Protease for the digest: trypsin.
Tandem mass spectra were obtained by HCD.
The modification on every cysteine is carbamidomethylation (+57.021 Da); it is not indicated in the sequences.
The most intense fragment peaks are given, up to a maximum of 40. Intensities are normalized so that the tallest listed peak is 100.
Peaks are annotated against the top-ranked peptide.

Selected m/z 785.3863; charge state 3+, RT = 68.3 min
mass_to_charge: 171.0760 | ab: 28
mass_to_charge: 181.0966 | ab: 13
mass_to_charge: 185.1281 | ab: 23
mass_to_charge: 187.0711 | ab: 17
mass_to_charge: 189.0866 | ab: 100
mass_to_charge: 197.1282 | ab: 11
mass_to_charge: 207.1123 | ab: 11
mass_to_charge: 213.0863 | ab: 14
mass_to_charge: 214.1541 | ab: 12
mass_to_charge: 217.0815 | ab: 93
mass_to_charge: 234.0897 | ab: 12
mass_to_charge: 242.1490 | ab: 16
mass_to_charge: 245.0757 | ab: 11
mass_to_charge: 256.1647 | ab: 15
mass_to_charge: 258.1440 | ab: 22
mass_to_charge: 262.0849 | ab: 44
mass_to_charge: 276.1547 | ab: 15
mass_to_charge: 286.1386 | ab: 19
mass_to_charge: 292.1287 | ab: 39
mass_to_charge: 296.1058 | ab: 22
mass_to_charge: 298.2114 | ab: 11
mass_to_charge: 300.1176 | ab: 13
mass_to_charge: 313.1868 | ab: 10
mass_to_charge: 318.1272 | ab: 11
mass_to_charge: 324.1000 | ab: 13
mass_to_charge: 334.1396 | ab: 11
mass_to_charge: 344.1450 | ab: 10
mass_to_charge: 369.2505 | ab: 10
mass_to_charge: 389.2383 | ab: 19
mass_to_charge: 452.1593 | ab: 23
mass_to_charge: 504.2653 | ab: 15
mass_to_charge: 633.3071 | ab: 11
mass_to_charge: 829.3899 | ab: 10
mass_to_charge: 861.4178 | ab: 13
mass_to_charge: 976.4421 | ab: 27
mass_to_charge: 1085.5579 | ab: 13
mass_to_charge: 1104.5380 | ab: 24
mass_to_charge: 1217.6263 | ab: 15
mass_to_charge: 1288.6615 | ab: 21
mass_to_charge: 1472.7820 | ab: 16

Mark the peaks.
y2 +EK at 276.1547; y3 +L at 389.2383; y4 +D at 504.2653; y5 +E at 633.3071; y7 +EV at 861.4178; y8 +D at 976.4421; y9 +K at 1104.5380; y10 +I at 1217.6263; y11 +A at 1288.6615; y13 +AL at 1472.7820; b2 +SE at 217.0815; b3 +T at 318.1272; y2-H2O at 258.1440; b3-H2O at 300.1176; a2 at 189.0866; internal IA at 185.1281; internal QI-CO at 214.1541; internal TC-CO at 234.0897; internal QI at 242.1490; internal DE at 245.0757; internal ALA at 256.1647; internal TC at 262.0849; internal YQ at 292.1287; internal CY-CO at 296.1058; internal IAL at 298.2114; internal QIA at 313.1868; internal CY at 324.1000; internal DEV at 344.1450; internal IALA at 369.2505; internal CYQ at 452.1593

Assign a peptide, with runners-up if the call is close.
SETCYQIALAIKDEVEDLEK, 99%